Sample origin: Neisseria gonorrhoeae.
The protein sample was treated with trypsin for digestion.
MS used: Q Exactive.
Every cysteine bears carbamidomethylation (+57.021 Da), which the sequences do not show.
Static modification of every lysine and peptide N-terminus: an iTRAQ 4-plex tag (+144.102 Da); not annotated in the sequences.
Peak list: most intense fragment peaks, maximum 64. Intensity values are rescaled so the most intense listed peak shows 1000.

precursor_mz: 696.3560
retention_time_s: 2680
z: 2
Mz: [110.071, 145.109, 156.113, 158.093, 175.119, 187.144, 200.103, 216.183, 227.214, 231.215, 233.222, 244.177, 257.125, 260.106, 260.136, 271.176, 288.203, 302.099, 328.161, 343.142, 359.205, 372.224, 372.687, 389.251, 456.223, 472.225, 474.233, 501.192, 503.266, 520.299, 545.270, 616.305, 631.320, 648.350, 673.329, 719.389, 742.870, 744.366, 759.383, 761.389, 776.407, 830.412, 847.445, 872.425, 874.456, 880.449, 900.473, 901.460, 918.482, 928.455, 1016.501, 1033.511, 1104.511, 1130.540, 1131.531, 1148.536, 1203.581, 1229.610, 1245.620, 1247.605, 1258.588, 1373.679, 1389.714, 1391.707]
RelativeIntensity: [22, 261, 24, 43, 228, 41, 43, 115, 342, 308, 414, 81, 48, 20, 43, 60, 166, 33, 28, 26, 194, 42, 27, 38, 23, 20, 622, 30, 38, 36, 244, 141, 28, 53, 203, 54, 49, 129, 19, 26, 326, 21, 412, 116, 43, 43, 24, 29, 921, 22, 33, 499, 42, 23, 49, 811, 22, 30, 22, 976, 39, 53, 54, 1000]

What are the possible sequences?
VDDAAGAQMTLR
Conf.: very high

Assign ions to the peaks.
145.11 tag ion | 158.09 y1-NH3 | 175.12 y1 | 200.10 internal-AQ | 216.18 a1 | 244.18 b1 | 257.13 internal-GAQ | 260.11 internal-QM | 271.18 y2-NH3 | 288.20 y2 | 302.10 internal-DDA | 328.16 internal-AGAQ | 359.21 b2 | 372.22 y3-NH3 | 389.25 y3 | 456.22 b3-H2O | 474.23 b3 | 503.27 y4-NH3 | 545.27 b4 | 616.31 b5 | 631.32 y5-NH3 | 648.35 y5 | 673.33 b6 | 719.39 y6 | 744.37 b7 | 759.38 y7-NH3 | 776.41 y7 | 830.41 y8-NH3 | 847.45 y8 | 872.43 b8 | 900.47 y9-H2O | 901.46 y9-NH3 | 918.48 y9 | 1033.51 y10 | 1104.51 b10 | 1148.54 y11 | 1391.71 precursor

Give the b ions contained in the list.
b1, b2, b3, b4, b5, b6, b7, b8 and b10.

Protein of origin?
LPS-assembly lipoprotein LptE (lptE, A0AAQ1IME3), residues 58 to 69 (not unique: other genes encoding it, 1).